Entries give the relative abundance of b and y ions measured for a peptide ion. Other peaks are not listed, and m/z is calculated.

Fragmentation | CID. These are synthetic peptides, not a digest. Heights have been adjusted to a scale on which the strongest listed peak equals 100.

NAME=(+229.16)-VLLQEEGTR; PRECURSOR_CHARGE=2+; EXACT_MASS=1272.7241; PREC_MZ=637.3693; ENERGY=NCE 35
- 812.508   100 (b5)
- 945.500   98 (y8)
- 462.231   95 (y4)
- 941.551   88 (b6)
- 333.188   73 (y3)
- 329.239   59 (b1)
- 832.416   50 (y7)
- 555.407   47 (b3)
- 442.323   45 (b2)
- 683.465   35 (b4)
- 719.332   22 (y6)
- 1099.620   22 (b8)
- 998.572   14 (b7)
- 591.273   10 (y5)
- 231.619   5 (y4++)
- 276.167   2 (y2)
- 416.712   2 (y7++)
- 473.254   1 (y8++)

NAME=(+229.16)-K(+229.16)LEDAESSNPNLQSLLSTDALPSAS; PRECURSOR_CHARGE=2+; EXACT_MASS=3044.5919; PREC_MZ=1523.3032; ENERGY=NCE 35
- 1286.679   100 (b20++)
- 1432.768   63 (b9)
- 1343.221   49 (b21++)
- 944.582   47 (b4)
- 1099.607   45 (b16++)
- 1251.160   39 (b19++)
- 1043.065   21 (b15++)
- 1144.661   21 (b6)
- 1885.007   18 (b13)
- 1756.948   17 (b12)
- 943.007   16 (b13++)
- 878.978   12 (b12++)
- 1643.864   10 (b11)
- 986.523   9 (b14++)
- 1318.725   8 (b8)
- 829.555   7 (b3)
- 1231.693   7 (b7)
- 1015.619   6 (b5)
- 1143.123   6 (b17++)
- 587.428   5 (b1)
- 1470.782   5 (b24++)
- 1435.263   4 (b23++)
- 1613.838   4 (y16)
- 1972.039   4 (b14)
- 700.512   3 (b2)
- 1193.647   3 (b18++)
- 1391.747   2 (b22++)
- 961.484   1 (y10)
- 1289.658   1 (y13)
- 1529.821   1 (b10)

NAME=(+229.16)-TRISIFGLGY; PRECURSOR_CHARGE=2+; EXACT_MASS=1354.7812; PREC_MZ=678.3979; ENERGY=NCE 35
- 587.861   100 (b9++)
- 559.350   71 (b8++)
- 669.361   53 (y6)
- 502.808   52 (b7++)
- 474.297   20 (b6++)
- 1004.609   18 (b7)
- 800.519   15 (b5)
- 947.588   11 (b6)
- 487.319   9 (b2)
- 239.103   8 (y2)
- 1025.578   8 (y9)
- 556.277   7 (y5)
- 1117.693   7 (b8)
- 400.763   6 (b5++)
- 600.403   6 (b3)
- 1174.715   5 (b9)
- 331.218   4 (b1)
- 687.435   4 (b4)
- 869.477   3 (y8)
- 352.187   2 (y3)
- 409.208   2 (y4)
- 513.293   2 (y9++)
- 756.393   2 (y7)

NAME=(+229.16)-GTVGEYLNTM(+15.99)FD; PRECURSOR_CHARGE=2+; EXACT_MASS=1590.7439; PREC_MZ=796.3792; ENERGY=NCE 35
- 949.519   100 (b7)
- 673.372   56 (b5)
- 1063.562   56 (b8)
- 1311.645   52 (b10)
- 836.435   50 (b6)
- 643.239   43 (y5)
- 756.323   39 (y6)
- 919.387   33 (y7)
- 1164.610   33 (b9)
- 529.196   22 (y4)
- 487.308   20 (b3)
- 428.149   19 (y3)
- 1105.451   19 (y9)
- 281.113   17 (y2)
- 388.239   6 (b2)
- 544.329   4 (b4)
- 1048.429   4 (y8)
- 1204.519   4 (y10)

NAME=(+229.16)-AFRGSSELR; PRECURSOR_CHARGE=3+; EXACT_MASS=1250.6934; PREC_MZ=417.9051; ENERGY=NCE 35
- 482.756   100 (b7++)
- 288.203   66 (y2)
- 402.720   28 (y7++)
- 539.298   27 (b8++)
- 175.119   15 (y1)
- 302.692   13 (b3++)
- 504.278   13 (y4)
- 448.276   10 (b2)
- 374.719   8 (b5++)
- 648.331   8 (y6)
- 301.207   6 (b1)
- 591.310   5 (y5)
- 331.203   4 (b4++)
- 476.254   4 (y8++)
- 324.669   2 (y6++)
- 604.377   2 (b3)
- 661.398   2 (b4)
- 296.158   1 (y5++)
- 964.505   1 (b7)

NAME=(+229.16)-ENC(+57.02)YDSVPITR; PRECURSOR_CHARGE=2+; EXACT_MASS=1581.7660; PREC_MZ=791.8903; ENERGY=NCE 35
- 672.404   100 (y6)
- 911.377   94 (b5)
- 1097.477   32 (b7)
- 486.303   21 (y4)
- 998.409   15 (b6)
- 1224.568   12 (y10)
- 359.213   7 (b1)
- 633.286   6 (b3)
- 950.494   5 (y8)
- 1110.525   5 (y9)
- 473.256   4 (b2)
- 585.372   4 (y5)
- 1307.614   4 (b9)
- 1408.662   4 (b10)
- 796.350   2 (b4)

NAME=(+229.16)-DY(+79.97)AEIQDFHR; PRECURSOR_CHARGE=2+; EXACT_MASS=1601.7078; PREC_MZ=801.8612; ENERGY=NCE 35
- 1144.476   100 (b7)
- 459.246   89 (y3)
- 788.307   35 (b4)
- 815.416   26 (y6)
- 901.391   23 (b5)
- 702.332   21 (y5)
- 1428.603   20 (b9)
- 1029.449   19 (b6)
- 345.197   18 (b1)
- 574.273   16 (y4)
- 1258.525   16 (y9)
- 659.264   13 (b3)
- 1291.545   12 (b8)
- 714.805   11 (b9++)
- 1015.496   9 (y8)
- 944.458   8 (y7)
- 588.227   7 (b2)
- 312.178   5 (y2)
- 508.251   2 (y8++)
- 629.766   2 (y9++)
- 472.733   1 (y7++)

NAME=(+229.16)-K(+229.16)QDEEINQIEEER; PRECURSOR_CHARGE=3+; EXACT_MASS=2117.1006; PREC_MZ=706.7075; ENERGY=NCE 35
- 415.760   100 (b3++)
- 907.980   56 (b11++)
- 544.803   52 (b5++)
- 722.396   47 (b8++)
- 972.502   38 (b12++)
- 843.459   33 (b10++)
- 778.938   29 (b9++)
- 658.367   26 (b7++)
- 1288.602   25 (y10)
- 601.345   21 (b6++)
- 304.162   19 (y2)
- 480.282   18 (b4++)
- 675.331   17 (y5)
- 917.432   14 (y7)
- 433.204   11 (y3)
- 1030.516   11 (y8)
- 562.247   10 (y4)
- 587.428   7 (b1)
- 830.514   6 (b3)
- 803.389   5 (y6)
- 1159.559   5 (y9)
- 959.556   4 (b4)
- 358.247   3 (b2++)
- 1088.599   3 (b5)
- 1201.683   3 (b6)
- 644.804   2 (y10++)
- 1531.687   2 (y12)
- 702.318   1 (y11++)
- 1315.726   1 (b7)
- 1403.629   1 (y11)
- 1443.784   1 (b8)

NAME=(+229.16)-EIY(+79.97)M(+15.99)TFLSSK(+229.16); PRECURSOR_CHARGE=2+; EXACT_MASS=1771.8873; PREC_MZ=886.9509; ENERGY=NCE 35
- 550.340   100 (y3)
- 359.213   65 (b1)
- 663.424   64 (y4)
- 1223.562   62 (b7)
- 810.492   53 (y5)
- 376.276   49 (y1)
- 463.308   49 (y2)
- 1414.689   42 (y9)
- 911.540   38 (y6)
- 472.297   33 (b2)
- 715.327   32 (b3)
- 862.362   28 (b4)
- 1301.605   26 (y8)
- 1110.478   19 (b6)
- 1058.575   13 (y7)
- 963.410   8 (b5)
- 1310.594   7 (b8)
- 1397.626   6 (b9)
- 707.848   2 (y9++)
- 529.791   1 (y7++)

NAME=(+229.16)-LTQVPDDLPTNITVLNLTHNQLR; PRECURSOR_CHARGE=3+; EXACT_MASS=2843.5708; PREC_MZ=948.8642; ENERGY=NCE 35
- 1111.620   100 (b8)
- 768.411   69 (y6)
- 671.429   61 (b4)
- 1108.622   48 (y9)
- 998.536   46 (b7)
- 995.538   45 (y8)
- 1308.738   37 (y11)
- 867.487   30 (y15++)
- 1087.582   28 (y19++)
- 924.029   25 (y16++)
- 1309.720   24 (b10)
- 667.363   22 (y5)
- 572.361   20 (b3)
- 881.495   18 (y7)
- 1207.691   18 (y10)
- 530.305   14 (y4)
- 883.509   13 (b6)
- 1039.055   13 (y18++)
- 1208.672   10 (b9)
- 1335.737   8 (b22++)
- 981.542   7 (y17++)
- 654.873   6 (y11++)
- 1251.669   6 (y22++)
- 1423.763   6 (b11)
- 1536.847   6 (b12)
- 554.815   5 (y9++)
- 1215.166   5 (b20++)
- 444.302   4 (b2)
- 1137.116   4 (y20++)
- 1158.144   4 (b19++)
- 1421.822   4 (y12)
- 1733.966   4 (y15)
- 343.254   3 (b1)
- 416.262   3 (y3)
- 498.273   3 (y8++)
- 711.415   3 (y12++)
- 1279.195   3 (b21++)
- 1535.865   3 (y13)
- 1637.895   3 (b13)
- 441.251   2 (y7++)
- 818.960   2 (y14++)
- 1636.913   2 (y14)
- 1736.963   2 (b14)
- 1850.047   1 (b15)

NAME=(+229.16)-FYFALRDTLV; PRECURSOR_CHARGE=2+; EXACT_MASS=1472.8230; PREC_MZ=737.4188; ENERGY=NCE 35
- 571.813   100 (b7++)
- 687.370   97 (b3)
- 678.879   36 (b9++)
- 1097.599   31 (y9)
- 622.337   25 (b8++)
- 758.407   24 (b4)
- 871.492   20 (b5)
- 934.536   19 (y8)
- 377.239   17 (b1)
- 514.300   17 (b6++)
- 540.302   15 (b2)
- 787.467   10 (y7)
- 716.430   8 (y6)
- 231.170   5 (y2)
- 603.346   5 (y5)
- 1243.667   2 (b8)